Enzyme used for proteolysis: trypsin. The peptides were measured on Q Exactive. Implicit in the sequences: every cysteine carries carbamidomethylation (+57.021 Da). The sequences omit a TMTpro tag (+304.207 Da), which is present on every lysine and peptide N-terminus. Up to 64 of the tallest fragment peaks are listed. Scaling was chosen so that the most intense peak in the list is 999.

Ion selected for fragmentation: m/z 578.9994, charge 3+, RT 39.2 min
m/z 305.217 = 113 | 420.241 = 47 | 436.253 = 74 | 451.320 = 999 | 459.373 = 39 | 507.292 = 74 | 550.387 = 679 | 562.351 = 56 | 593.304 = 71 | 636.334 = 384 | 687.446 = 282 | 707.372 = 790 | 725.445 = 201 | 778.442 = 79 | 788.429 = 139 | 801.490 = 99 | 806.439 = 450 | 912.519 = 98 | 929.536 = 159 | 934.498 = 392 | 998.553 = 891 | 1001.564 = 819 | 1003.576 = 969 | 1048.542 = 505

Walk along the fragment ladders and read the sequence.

A precursor at m/z 578.9994 with charge 3+ means a neutral mass of 1733.976 Da.

y-ion series, C-terminus onward, starting at 19.018 (water plus a proton):
y1 451.320: +432.302 = K(+304.21)
y2 550.387: +99.067 = V
y3 687.446: +137.059 = H
y4 801.490: +114.044 = N
Final y -> MH+: 933.49 = unidentified residues

From the N-terminus, the b series, with one proton (1.007) as its origin:
b1 436.253: +435.246 = M with the terminal +304.21
b2 507.292: +71.039 = A
b3 636.334: +129.042 = E
b4 707.372: +71.038 = A
b5 806.439: +99.067 = V
b6 934.498: +128.059 = Q
b7 1048.542: +114.044 = N
From the final b ion to the full peptide (MH+, water subtracted): 668.43 = unidentified residues

The matching sequence is MAEAVQNHVK, which has a calculated mass of 1733.974 Da.

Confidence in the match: near certain, 99%
Ions assigned: 451.32 y(1) | 550.39 y(2) | 687.45 y(3) | 801.49 y(4) | 436.25 b(1) | 507.29 b(2) | 636.33 b(3) | 707.37 b(4) | 806.44 b(5) | 934.50 b(6) | 1048.54 b(7) | 593.30 b(8)++ | 912.52 y(5)-NH3 | 788.43 b(5)-H2O | 778.44 a(5)